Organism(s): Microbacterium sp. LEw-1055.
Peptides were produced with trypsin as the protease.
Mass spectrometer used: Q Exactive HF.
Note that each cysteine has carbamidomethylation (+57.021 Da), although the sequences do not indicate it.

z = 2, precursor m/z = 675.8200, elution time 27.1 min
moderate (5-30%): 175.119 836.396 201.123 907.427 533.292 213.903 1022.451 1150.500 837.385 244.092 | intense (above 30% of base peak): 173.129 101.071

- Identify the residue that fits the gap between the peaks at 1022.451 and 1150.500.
  Taking the difference yields 128.049, in agreement with glutamine (Q), residue mass 128.059.

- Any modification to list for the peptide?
  None to report.

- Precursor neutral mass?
  Taking the proton mass 1.00728 off the m/z and then multiplying by 2 gives 1349.625 Da.

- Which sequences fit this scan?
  {"TVQDASTDQMVR": "very strong, 99%"}

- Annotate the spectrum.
  173.129 a2; 101.071 imm(Q); 175.119 y1; 836.396 y7; 201.123 b2; 907.427 y8; 533.292 y4; 1022.451 y9; 1150.500 y10; 244.092 QD internal

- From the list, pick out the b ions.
  b2.

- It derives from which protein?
  Fumarylacetoacetate hydrolase family protein (PWF71_09760, A0AAJ5V8H9, Microbacterium maritypicum), residues 215 to 226; number of other genes with the same peptide: 2.

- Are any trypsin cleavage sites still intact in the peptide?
  Zero.